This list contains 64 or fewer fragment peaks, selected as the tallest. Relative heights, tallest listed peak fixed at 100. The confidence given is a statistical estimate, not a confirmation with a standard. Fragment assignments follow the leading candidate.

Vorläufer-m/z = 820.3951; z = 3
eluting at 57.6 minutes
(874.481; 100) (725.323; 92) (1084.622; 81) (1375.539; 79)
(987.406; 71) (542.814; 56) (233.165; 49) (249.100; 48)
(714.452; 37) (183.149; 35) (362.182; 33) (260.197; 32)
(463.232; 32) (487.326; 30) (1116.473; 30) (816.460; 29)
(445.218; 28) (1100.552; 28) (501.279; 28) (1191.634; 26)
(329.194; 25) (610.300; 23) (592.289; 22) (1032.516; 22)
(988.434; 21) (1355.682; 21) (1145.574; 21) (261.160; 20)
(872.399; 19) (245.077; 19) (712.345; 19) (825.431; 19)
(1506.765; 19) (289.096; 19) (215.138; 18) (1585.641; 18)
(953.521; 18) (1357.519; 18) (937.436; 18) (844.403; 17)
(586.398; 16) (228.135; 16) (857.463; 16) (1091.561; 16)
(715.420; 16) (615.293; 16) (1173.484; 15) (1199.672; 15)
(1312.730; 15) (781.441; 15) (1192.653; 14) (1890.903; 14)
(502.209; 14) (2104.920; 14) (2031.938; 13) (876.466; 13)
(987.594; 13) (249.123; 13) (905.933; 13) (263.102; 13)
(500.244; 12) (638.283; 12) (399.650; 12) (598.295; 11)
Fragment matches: 260.197 y2 +IK, 487.326 y4 +NI, 586.398 y5 +V, 714.452 y6 +Q, 874.481 y7 +C[+57.0215], 1084.622 y9 +PI, 542.814 y9 2+, 249.100 b2 +[-17.0265]-QH, 362.182 b3 +L, 463.232 b4 +T, 610.300 b5 +F, 725.323 b6 +D, 872.399 b7 +F, 987.406 b8 +D, 1116.473 b9 +E, 1173.484 b10 +G, 1375.539 b12 +SD, 857.463 y7-NH3, 445.218 b4-H2O, 592.289 b5-H2O, 1357.519 b12-H2O, 844.403 a7, 215.138 int. LT, 228.135 int. QV, 245.077 int. DE, 249.123 int. TF, 263.102 int. FD, 289.096 int. C[+57.0215]Q, 502.209 int. C[+57.0215]QVN, 712.345 int. PIC[+57.0215]QVN
Ranked matches:
- [-17.0265]-QHLTFDFDEGSDPIC[+57.0215]QVNIIK - very strong
PTMs: cyclisation to pyroglutamate on the N-terminus and carbamidomethylation on C15
Molecular formula: C109H163N27O36S
Monoisotopic mass: 2458.1475 Da
Cleavages seen: 15 of 20
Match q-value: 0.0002
Source protein: Repeat protein (ANACAC_01693, B0MDQ0)
Protein positions: 344-364
Taxon: Anaerostipes caccae
Precursor neutral mass: 2458.163 Da

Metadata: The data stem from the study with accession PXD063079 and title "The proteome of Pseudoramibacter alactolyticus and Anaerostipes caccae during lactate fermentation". The study's record names Anaerostipes caccae and Pseudoramibacter alactolyticus. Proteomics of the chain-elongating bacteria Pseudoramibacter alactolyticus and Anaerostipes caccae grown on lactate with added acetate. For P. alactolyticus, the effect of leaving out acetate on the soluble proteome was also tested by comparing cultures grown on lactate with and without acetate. Recorded for this sample: material: cells; time: mid-exponential phase. The peptides come from proteins digested with trypsin. The instrument in this experiment was Q Exactive; ions were fragmented by HCD.